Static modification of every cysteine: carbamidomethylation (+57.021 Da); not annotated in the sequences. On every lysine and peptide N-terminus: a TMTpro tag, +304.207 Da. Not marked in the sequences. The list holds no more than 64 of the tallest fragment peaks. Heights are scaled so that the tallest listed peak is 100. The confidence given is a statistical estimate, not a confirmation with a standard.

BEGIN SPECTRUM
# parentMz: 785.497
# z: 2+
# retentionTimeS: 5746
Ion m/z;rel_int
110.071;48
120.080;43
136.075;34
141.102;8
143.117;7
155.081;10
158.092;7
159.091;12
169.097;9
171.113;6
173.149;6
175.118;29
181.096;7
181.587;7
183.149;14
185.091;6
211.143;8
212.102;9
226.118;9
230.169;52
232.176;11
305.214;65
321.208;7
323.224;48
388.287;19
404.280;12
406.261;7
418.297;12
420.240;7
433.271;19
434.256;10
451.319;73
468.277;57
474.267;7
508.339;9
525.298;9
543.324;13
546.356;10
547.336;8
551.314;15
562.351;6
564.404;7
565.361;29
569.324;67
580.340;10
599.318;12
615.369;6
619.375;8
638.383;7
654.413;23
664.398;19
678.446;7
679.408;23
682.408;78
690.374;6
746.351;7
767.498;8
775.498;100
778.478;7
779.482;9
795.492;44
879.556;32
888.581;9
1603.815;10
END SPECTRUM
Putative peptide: YTIIPLNK
Probability correct: 0.99
Could also be: nothing close
Mods: only the fixed ones
Formula: C62[13C]14H126N12[15N]4O18
Monoisotopic mass: 1568.9787 Da
Bonds covered: 7 of 7
Neutral mass: 1568.979 Da
Marked peaks: y1 at 451.319, y2 at 565.361, y3 at 678.446, y4 at 775.498, y5 at 888.581, b1 at 468.277, b2 at 569.324, b3 at 682.408, b4 at 795.492, b2-H2O at 551.314, b3-H2O at 664.398, a3 at 654.413, a4 at 767.498, internal IP-CO at 183.149, internal IP at 211.143, immonium Y at 136.075, intact tag at 305.214

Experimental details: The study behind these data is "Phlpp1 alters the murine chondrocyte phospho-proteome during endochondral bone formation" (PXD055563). The biological source of the sample is Mus musculus. Sample conditions: material: chondrocytes; extract: total protein (unenriched); fraction: 10. The enzyme used for digestion was trypsin. Analysis was carried out on Orbitrap Fusion Lumos.